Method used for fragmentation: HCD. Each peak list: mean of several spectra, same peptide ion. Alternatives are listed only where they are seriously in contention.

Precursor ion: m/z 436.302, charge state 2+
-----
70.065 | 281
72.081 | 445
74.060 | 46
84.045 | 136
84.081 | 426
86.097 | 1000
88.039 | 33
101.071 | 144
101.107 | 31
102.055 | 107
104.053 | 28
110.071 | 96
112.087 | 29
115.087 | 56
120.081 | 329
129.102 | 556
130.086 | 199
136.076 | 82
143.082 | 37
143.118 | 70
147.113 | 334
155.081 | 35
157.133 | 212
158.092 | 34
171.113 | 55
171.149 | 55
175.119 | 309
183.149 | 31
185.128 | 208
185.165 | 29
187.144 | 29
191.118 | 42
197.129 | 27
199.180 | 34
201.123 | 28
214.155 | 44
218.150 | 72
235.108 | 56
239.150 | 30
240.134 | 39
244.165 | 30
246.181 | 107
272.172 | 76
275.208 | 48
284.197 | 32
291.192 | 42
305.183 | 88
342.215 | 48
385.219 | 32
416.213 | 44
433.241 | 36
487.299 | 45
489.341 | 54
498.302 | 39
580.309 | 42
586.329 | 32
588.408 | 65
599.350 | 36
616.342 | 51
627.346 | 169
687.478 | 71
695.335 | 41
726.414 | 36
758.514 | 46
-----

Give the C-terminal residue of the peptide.
Lysine, i.e. K.

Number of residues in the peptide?
Residues: 8.

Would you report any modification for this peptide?
None to report.

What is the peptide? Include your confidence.
LAVVTIKK
Confidence: 99%
Also possible: none

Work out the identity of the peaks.
147.113 → y1
275.208 → y2
489.341 → y4
588.408 → y5
687.478 → y6
758.514 → y7
185.128 → b2
284.197 → b3
129.102 → y1-H2O
130.086 → y1-NH3
157.133 → a2
72.081 → imm V
74.060 → imm T
84.081 → imm K-NH3
86.097 → imm L/I
101.107 → imm K

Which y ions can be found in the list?
y1, y2, y4, y5, y6 and y7.

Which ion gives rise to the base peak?
The peak at m/z 86.097 is assigned to imm L/I, which represents the immonium ion of leucine or isoleucine.

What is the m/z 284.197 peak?
At m/z 284.197 the ion is b3, which denotes the first 3 residues (LAV), charge 1+.

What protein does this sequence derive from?
3-octaprenyl-4-hydroxybenzoate carboxy-lyase (ubiD, P0AAB4), residues 365 to 372.